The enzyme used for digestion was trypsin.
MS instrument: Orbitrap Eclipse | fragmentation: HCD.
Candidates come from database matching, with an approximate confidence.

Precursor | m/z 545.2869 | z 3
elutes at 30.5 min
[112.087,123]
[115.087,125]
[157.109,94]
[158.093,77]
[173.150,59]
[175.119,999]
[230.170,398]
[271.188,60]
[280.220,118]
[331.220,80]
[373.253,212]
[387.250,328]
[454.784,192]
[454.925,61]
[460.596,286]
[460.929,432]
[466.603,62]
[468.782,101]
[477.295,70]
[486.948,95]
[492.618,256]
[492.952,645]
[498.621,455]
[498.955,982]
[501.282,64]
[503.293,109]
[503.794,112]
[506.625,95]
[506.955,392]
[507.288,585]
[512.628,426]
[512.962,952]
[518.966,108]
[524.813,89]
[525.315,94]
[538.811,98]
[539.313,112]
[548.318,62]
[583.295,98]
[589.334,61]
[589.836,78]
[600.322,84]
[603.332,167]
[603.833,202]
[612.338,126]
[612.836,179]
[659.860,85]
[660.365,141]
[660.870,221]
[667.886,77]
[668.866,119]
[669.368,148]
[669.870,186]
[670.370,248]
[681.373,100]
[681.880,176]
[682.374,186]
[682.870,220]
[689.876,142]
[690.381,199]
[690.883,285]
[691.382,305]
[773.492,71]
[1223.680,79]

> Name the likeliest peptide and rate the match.
* [TMT6plex]-K[TMT6plex]GEYS[Phospho]AERR, almost certain

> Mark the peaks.
112.087 -> R-NH3 immonium, 157.109 -> y1-H2O+, 158.093 -> y1-NH3+, 175.119 -> y1+, 230.170 -> whole tag, 331.220 -> y2+, 387.250 -> b3++, 468.782 -> b4++, 503.293 -> b5-H3PO4++, 503.794 -> b5-H3PO4++ iso1, 512.628 -> parent-H3PO4+++, 538.811 -> b6-H3PO4++, 539.313 -> b6-H3PO4++ iso1, 600.322 -> y5-H3PO4+, 603.332 -> b7-H3PO4++, 603.833 -> b7-H3PO4++ iso1, 773.492 -> b3+

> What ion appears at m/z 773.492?
The signal at m/z 773.492 corresponds to b3+, namely the first 3 residues (KGE), charge 1+.

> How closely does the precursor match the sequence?
m/z (calc) = 545.2870; error = -0.1 ppm.

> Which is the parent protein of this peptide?
RNA-binding protein, putative (PF3D7_1004400, Q8IJZ3), residues 9 to 17.

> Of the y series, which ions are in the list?
y1 and y2.